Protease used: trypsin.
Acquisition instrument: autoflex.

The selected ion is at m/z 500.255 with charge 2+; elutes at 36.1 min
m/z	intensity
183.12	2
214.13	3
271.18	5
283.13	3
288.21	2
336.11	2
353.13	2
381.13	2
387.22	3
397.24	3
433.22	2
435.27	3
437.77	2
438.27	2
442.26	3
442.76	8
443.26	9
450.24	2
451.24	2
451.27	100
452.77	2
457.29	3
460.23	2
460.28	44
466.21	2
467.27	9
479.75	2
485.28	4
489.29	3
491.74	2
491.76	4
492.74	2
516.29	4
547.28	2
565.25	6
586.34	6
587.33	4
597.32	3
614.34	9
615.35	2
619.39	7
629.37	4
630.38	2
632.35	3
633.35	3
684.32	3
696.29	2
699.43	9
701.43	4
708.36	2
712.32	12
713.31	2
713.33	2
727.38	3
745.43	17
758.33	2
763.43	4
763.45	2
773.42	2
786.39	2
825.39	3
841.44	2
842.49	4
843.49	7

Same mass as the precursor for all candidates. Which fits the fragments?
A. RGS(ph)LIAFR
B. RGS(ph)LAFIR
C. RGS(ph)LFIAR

Choice B, RGS(ph)LAFIR. A count of matched b and y ions gives 5 for A, 9 for B and 5 for C.

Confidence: confident
Ions assigned: b2 = 214.13, y2-NH3 = 271.18, b5 2+ = 283.13, a3 = 353.13, b3 = 381.13, y3 = 435.27, precursor-H3PO4 2+ = 451.27, b5-H3PO4 = 467.27, y4-NH3 = 489.29, precursor-NH3 2+ = 491.74, b5 = 565.25, b6-H3PO4 = 614.34, y5 = 619.39, a6 = 684.32, b6 = 712.32, y7-H3PO4 = 745.43, y6 = 786.39, b7 = 825.39